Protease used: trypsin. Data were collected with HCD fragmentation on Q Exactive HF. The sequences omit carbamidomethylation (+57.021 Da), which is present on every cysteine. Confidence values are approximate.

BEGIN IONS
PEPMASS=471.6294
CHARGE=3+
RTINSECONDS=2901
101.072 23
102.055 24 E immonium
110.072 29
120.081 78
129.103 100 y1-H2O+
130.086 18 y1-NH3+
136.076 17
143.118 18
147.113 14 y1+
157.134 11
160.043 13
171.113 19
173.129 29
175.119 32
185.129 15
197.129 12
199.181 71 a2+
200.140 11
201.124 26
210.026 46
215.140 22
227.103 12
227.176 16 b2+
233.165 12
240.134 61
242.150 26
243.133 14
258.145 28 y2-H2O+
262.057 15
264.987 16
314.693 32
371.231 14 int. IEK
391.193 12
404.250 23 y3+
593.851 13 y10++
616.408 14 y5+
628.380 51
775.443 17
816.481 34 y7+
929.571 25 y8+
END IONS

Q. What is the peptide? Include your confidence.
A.
1. LIEKIAELVKEK (0.99)

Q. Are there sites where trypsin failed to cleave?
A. 2, namely after K4 and K10.